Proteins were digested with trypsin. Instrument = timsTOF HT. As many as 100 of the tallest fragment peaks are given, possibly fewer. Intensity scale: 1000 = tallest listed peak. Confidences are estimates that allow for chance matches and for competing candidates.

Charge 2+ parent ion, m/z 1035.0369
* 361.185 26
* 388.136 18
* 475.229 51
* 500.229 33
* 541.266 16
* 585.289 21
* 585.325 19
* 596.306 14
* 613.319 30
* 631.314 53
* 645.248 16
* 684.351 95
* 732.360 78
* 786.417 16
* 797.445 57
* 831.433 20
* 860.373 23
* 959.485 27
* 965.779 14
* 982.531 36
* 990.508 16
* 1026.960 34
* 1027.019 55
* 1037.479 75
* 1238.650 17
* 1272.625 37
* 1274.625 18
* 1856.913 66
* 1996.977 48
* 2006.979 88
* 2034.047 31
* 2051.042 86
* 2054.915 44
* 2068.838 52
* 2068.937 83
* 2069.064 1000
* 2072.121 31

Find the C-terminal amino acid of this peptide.
Arginine (R)

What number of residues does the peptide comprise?
It has 20 residues.

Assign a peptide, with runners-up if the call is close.
1. VLGDDLALNAQQVTGVNADR - 0.99

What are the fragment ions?
m/z 361.185: y3
m/z 475.229: y4
m/z 500.229: b5
m/z 585.325: a6
m/z 613.319: b6
m/z 631.314: y6
m/z 684.351: b7
m/z 732.360: y7
m/z 797.445: b8
m/z 831.433: y8
m/z 959.485: y9
m/z 982.531: b10
m/z 1238.650: b12
m/z 1272.625: y12
m/z 1856.913: y18
m/z 2069.064: prec

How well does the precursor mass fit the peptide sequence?
Since the calculated m/z is 1035.0347, the error works out to +2.1 ppm.

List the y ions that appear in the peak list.
y3, y4, y6, y7, y8, y9, y12 and y18.

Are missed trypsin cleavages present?
No.